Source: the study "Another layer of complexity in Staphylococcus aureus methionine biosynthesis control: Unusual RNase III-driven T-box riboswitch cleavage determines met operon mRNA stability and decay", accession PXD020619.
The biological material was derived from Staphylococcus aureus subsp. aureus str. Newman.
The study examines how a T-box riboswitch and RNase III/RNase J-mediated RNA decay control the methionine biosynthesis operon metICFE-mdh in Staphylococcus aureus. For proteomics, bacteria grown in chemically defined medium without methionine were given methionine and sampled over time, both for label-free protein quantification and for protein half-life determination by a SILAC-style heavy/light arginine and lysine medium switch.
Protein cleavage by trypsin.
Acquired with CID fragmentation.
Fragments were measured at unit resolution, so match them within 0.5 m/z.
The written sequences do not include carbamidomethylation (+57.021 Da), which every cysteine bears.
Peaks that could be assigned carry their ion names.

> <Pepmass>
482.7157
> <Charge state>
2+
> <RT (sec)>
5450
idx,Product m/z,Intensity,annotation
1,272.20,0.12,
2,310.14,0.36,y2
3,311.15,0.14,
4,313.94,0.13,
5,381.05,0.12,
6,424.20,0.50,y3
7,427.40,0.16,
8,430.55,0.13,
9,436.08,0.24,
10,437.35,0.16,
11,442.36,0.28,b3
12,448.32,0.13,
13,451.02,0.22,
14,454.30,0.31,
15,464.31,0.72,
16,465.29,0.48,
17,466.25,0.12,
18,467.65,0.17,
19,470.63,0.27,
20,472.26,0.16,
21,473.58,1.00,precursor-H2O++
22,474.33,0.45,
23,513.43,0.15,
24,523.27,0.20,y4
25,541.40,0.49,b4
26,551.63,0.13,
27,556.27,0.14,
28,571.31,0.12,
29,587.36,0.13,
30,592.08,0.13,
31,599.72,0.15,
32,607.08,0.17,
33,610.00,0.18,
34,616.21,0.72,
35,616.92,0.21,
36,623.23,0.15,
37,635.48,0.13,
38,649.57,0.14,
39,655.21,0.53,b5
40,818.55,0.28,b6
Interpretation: YFMVNYQ, 0.98
Elemental formula: C46H61N9O12S | Calculated mass: 963.4160 Da | Precursor error: +0.8 ppm | Bond coverage: 4 of 6 | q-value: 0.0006 | From protein: Tyrosine--tRNA ligase (tyrS, A6QHR2) | Protein positions: 414-420 | Taxon: Staphylococcus aureus | Residues the ladder does not order: Y1-M3